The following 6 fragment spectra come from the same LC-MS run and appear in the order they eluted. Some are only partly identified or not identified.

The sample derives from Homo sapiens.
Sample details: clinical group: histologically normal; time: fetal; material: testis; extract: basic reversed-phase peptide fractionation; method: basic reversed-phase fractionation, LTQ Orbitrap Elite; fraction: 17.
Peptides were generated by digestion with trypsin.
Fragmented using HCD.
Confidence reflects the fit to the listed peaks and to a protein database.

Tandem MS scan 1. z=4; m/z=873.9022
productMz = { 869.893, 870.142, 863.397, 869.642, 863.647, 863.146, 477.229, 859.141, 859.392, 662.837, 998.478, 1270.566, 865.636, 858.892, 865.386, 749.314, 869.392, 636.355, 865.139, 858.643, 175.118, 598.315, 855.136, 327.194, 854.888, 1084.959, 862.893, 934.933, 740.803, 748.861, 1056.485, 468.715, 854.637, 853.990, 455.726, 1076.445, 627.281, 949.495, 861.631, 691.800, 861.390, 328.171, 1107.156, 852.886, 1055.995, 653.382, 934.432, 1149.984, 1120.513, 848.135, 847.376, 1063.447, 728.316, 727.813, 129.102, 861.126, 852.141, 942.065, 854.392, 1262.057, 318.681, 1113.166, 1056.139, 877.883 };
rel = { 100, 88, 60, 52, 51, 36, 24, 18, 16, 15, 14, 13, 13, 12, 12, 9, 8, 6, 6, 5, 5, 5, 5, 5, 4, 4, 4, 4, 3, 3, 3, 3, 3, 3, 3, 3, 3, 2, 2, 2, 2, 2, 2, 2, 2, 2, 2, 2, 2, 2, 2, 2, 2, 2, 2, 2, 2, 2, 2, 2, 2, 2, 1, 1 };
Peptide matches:
1. (carb)-QRQPREDGNEEDKENQGDETQGQQPPQRR, 0.90
Formula: C136H218N52O57
Calculated mass: 3491.5758 Da
Share of listed intensity explained: 58%
Source protein: Y-box-binding protein 1 (YBX1, P67809)
Protein positions: 252-280
Ions assigned: y1 = 175.118 | y5-NH3 2+ = 318.681 | y5 2+ = 327.194 | b2 = 328.171 | b7-NH3 2+ = 468.715 | b7 2+ = 477.229 | y10 2+ = 598.315 | b10 2+ = 627.281 | y5-NH3 = 636.355 | y5 = 653.382 | y11 2+ = 662.837 | b11 2+ = 691.800 | b12-NH3 2+ = 740.803 | y13 2+ = 748.861 | b12 2+ = 749.314 | y22 3+ = 847.376 | y15-NH3 2+ = 861.390 | precursor-H2O 4+ = 869.392 | precursor-NH3 4+ = 869.642 | precursor-NH3 4+ isotope = 869.893 | precursor-NH3 4+ 2nd isotope = 870.142 | b14 2+ = 877.883 | y16 2+ = 934.432 | y16 2+ isotope = 934.933 | y8-NH3 = 949.495 | y17 2+ = 998.478 | y18 2+ = 1055.995 | b18-NH3 2+ = 1076.445 | b18 2+ = 1084.959 | y19 2+ = 1120.513 | y22-NH3 2+ = 1262.057 | y22 2+ = 1270.566

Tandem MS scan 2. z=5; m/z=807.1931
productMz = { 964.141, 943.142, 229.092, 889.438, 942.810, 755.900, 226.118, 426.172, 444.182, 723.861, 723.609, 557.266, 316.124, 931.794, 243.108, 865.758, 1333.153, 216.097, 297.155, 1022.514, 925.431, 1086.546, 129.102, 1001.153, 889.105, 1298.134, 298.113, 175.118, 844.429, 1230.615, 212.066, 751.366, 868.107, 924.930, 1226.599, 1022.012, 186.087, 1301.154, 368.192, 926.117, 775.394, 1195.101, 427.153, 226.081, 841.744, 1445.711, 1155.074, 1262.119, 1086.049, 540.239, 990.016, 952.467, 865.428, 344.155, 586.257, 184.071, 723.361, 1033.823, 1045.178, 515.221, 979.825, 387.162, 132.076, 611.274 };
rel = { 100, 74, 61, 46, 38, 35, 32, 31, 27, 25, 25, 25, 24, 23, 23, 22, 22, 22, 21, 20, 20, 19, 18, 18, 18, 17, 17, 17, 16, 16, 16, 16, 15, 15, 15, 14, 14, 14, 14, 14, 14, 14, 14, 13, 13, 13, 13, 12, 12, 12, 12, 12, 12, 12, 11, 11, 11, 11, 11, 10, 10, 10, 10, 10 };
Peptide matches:
1. NNSQIASGQNQPQAAAGSHQLSM(ox)GQPHNAAGPSPHTLRR, 0.90
Formula: C164H263N61O57S
Calculated mass: 4030.9277 Da
Share of listed intensity explained: 63%
Source protein: Rho GTPase-activating protein 17 (ARHGAP17, Q68EM7)
Protein positions: 593-631
Ions assigned: y1 = 175.118 | int. GQ = 186.087 | b2-NH3 = 212.066 | int. SQ = 216.097 | int. QP = 226.118 | b2 = 229.092 | int. QN = 243.108 | int. PQA = 297.155 | b3-H2O = 298.113 | b3 = 316.124 | int. ASGQ = 344.155 | int. PQAA = 368.192 | int. SGQN = 387.162 | b4-H2O = 426.172 | b4-NH3 = 427.153 | b4 = 444.182 | b5-NH3 = 540.239 | b5 = 557.266 | b6-NH3 = 611.274 | y14 2+ = 755.900 | y24 3+ = 841.744 | y25 3+ = 865.428 | y25 3+ isotope = 865.758 | y26 3+ = 889.105 | y26 3+ isotope = 889.438 | y27 3+ = 931.794 | y28 3+ = 964.141 | y19-CH4SO 2+ = 990.016 | y19 2+ = 1022.012 | y19 2+ isotope = 1022.514 | y20 2+ = 1086.049 | y20 2+ isotope = 1086.546 | y23 2+ = 1226.599 | y24 2+ = 1262.119 | y26-CH4SO 2+ = 1301.154 | y26 2+ = 1333.153 | y28 2+ = 1445.711

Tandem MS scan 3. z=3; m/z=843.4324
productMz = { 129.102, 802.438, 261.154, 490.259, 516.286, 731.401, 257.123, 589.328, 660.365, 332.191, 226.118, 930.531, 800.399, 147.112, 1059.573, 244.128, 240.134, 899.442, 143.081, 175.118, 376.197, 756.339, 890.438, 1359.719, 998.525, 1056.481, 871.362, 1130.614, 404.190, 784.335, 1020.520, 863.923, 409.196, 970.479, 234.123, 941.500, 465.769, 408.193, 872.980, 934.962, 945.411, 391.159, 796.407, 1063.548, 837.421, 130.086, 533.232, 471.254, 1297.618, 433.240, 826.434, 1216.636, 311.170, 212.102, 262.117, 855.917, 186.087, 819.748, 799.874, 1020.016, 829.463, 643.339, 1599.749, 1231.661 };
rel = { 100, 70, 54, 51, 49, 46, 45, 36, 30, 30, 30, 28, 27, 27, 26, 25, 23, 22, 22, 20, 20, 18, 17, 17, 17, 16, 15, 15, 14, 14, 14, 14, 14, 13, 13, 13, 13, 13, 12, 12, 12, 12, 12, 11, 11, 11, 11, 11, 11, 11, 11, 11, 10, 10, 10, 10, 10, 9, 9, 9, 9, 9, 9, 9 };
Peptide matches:
1. AANFENHSGKLGATAEKAAAVGTANK, 0.99
Formula: C107H174N34O37
Calculated mass: 2527.2779 Da
Share of listed intensity explained: 78%
Source protein: Vinculin (VCL, P18206)
Protein positions: 630-655
Ions assigned: y1-H2O = 129.102 | y1-NH3 = 130.086 | b2 = 143.081 | y1 = 147.112 | int. AN = 186.087 | int. NF-CO = 234.123 | y2-NH3 = 244.128 | b3 = 257.123 | y2 = 261.154 | int. NF = 262.117 | y3 = 332.191 | a4 = 376.197 | int. NFE = 391.159 | b4 = 404.190 | y4 = 433.240 | y10 2+ = 465.769 | y5 = 490.259 | b5 = 533.232 | y6 = 589.328 | y7-NH3 = 643.339 | y7 = 660.365 | y8 = 731.401 | a7 = 756.339 | b7 = 784.335 | b16 2+ = 799.874 | y9 = 802.438 | y25 3+ = 819.748 | y18 2+ = 829.463 | precursor-H2O 3+ = 837.421 | b17 2+ = 863.923 | b8 = 871.362 | y19 2+ = 872.980 | b18-H2O 2+ = 890.438 | b18 2+ = 899.442 | y10 = 930.531 | b19 2+ = 934.962 | y20 2+ = 941.500 | b20 2+ = 970.479 | y21 2+ = 998.525 | b21 2+ = 1020.016 | b21 2+ isotope = 1020.520 | b10 = 1056.481 | y11 = 1059.573 | y12 = 1130.614 | y13 = 1231.661 | b13 = 1297.618 | y15 = 1359.719

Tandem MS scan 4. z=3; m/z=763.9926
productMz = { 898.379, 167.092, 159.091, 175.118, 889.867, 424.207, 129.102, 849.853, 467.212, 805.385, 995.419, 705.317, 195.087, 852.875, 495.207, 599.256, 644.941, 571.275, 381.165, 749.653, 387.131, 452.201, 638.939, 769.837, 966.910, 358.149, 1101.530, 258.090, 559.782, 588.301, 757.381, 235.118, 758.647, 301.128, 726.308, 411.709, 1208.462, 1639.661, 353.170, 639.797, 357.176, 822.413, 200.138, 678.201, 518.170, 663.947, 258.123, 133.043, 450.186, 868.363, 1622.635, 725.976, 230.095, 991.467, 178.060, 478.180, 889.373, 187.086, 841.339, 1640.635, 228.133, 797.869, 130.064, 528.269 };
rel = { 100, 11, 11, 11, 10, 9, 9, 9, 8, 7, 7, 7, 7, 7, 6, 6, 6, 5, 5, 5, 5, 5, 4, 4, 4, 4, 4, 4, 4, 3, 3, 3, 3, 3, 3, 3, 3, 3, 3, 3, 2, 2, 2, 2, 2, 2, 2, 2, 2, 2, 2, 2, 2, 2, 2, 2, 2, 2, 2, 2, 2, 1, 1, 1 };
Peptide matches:
1. (carb)-AWGHPC(cam)EMC(cam)PAQPHPC(cam)RR, 0.99
Formula: C94H140N34O26S4
Calculated mass: 2288.9561 Da
Share of listed intensity explained: 76%
Source protein: Fibrillin-1 (FBN1, P35555)
Protein positions: 216-233
Ions assigned: imm(C(cam)) = 133.043 | imm(W) = 159.091 | int. GH-CO = 167.092 | y1 = 175.118 | int. GH = 195.087 | int. PC(cam)-CO = 230.095 | int. HP = 235.118 | int. PC(cam) = 258.090 | b2 = 301.128 | b3 = 358.149 | int. WGH = 381.165 | int. PC(cam)E = 387.131 | y6 2+ = 411.709 | a4 = 467.212 | b4 = 495.207 | int. PC(cam)EM = 518.170 | y9 2+ = 559.782 | y4-NH3 = 571.275 | y4 = 588.301 | y10 2+ = 639.797 | y15 3+ = 644.941 | y16 3+ = 663.947 | int. PC(cam)EMC(cam) = 678.201 | y11 2+ = 705.317 | y17 3+ = 725.976 | y17 3+ isotope = 726.308 | y12 2+ = 769.837 | y6-NH3 = 805.385 | y6 = 822.413 | y13-NH3 2+ = 841.339 | y13 2+ = 849.853 | y14-H2O 2+ = 889.373 | y14-NH3 2+ = 889.867 | y14 2+ = 898.379 | y15 2+ = 966.910 | y16 2+ = 995.419 | y9-NH3 = 1101.530

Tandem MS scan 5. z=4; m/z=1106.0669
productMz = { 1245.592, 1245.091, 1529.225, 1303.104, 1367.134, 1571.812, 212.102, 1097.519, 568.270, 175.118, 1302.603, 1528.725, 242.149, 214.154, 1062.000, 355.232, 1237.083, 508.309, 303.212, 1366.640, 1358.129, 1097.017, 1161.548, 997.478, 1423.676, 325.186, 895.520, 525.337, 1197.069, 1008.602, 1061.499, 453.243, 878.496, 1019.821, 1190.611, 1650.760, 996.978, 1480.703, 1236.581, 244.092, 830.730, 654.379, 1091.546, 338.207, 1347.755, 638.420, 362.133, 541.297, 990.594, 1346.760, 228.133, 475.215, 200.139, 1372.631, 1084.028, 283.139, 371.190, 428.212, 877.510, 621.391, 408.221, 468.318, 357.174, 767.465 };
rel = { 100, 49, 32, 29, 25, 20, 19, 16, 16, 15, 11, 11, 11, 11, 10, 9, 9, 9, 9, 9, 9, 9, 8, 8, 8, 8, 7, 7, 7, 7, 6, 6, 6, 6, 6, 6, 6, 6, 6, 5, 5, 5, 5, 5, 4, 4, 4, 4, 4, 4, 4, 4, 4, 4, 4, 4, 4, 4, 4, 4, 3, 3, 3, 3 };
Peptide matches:
1. QILLGIQELLNEPNIQDPAQ(deam)AEAYTIYC(cam)QNRVEYEKR, 0.40
2. QILLGIQELLNEPNIQDPAQAEAYTIYC(cam)QNRVEYEKR with an M+1 precursor, 0.20
3. QILLGIQELLNEPNIQ(deam)DPAQAEAYTIYC(cam)QNRVEYEKR, 0.15
4. QILLGIQELLNEPNIQDPAQAEAYTIYC(cam)QN(deam)RVEYEKR, 0.05
5. anything else, 0.20
Ions assigned for the first candidate: y1 = 175.118 | int. LN-CO = 200.139 | int. PN = 212.102 | a2 = 214.154 | int. LN = 228.133 | b2 = 242.149 | int. NE = 244.092 | y2 = 303.212 | int. PNI = 325.186 | b3-NH3 = 338.207 | b3 = 355.232 | int. LNE = 357.174 | int. IQE = 371.190 | int. GIQE = 428.212 | int. PNIQ = 453.243 | b4 = 468.318 | b5-NH3 = 508.309 | b5 = 525.337 | int. PNIQD = 568.270 | b6-NH3 = 621.391 | b6 = 638.420 | y20 3+ = 830.730 | b8-H2O = 877.510 | b8-NH3 = 878.496 | b8 = 895.520 | b9-H2O = 990.594 | y15 2+ = 996.978 | y15 2+ isotope = 997.478 | b9 = 1008.602 | y25 3+ = 1019.821 | y16 2+ = 1061.499 | y16 2+ isotope = 1062.000 | y17 2+ = 1097.017 | y17 2+ isotope = 1097.519 | y18 2+ = 1161.548 | y19 2+ = 1197.069 | y20-H2O 2+ = 1236.581 | y20-NH3 2+ = 1237.083 | y20 2+ = 1245.592 | y21 2+ = 1303.104 | b12-H2O = 1346.760 | b12-NH3 = 1347.755 | y22-H2O 2+ = 1358.129 | y22 2+ = 1367.134 | y23 2+ = 1423.676 | y24 2+ = 1480.703 | y25 2+ = 1529.225 | y27 2+ = 1650.760

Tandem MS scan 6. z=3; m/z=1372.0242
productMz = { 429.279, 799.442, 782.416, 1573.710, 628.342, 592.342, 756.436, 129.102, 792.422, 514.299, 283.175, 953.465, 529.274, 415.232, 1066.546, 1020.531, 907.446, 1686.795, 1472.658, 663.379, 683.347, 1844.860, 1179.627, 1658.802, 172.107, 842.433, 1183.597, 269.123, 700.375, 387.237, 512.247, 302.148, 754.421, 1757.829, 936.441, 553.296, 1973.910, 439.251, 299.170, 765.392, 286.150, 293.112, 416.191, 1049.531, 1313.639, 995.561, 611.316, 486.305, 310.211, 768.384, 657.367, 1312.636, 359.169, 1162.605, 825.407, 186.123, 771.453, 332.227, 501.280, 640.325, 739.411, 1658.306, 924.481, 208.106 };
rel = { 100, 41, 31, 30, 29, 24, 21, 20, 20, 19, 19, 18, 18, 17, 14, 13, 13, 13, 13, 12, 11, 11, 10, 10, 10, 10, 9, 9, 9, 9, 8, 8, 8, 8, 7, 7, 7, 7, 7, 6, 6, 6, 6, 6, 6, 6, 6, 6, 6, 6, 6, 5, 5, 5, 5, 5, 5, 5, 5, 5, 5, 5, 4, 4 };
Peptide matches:
1. (carb)-KNPFGLVPVLENSQGQLIYESAITC(cam)EYLDEAYPGKK, 0.99
Formula: C185H285N45O59S
Calculated mass: 4113.0405 Da
Share of listed intensity explained: 72%
Source protein: Glutathione S-transferase omega-1 (GSTO1, P78417)
Protein positions: 66-101
Ions assigned: y1-H2O = 129.102 | b1 = 172.107 | int. GK = 186.123 | b2-NH3 = 269.123 | int. PGK = 283.175 | b2 = 286.150 | int. YE = 293.112 | int. GQL = 299.170 | int. PFG = 302.148 | int. LVP = 310.211 | y3 = 332.227 | int. NPF = 359.169 | int. PFGL = 415.232 | int. NPFG = 416.191 | y4 = 429.279 | int. PVLE = 439.251 | int. PFGLV = 514.299 | int. PVLEN = 553.296 | y5 = 592.342 | int. PVLENS = 640.325 | y6 = 663.379 | b6-NH3 = 683.347 | b6 = 700.375 | b7-NH3 = 782.416 | y7 = 792.422 | b7 = 799.442 | y8 = 907.446 | b17-NH3 2+ = 924.481 | b9 = 995.561 | y9 = 1020.531 | y10 = 1183.597 | y11 = 1312.636 | y11 isotope = 1313.639 | y12 = 1472.658 | y13 = 1573.710 | y29 2+ = 1658.306 | y29 2+ isotope = 1658.802 | y14 = 1686.795 | y15 = 1757.829 | y16 = 1844.860 | y17 = 1973.910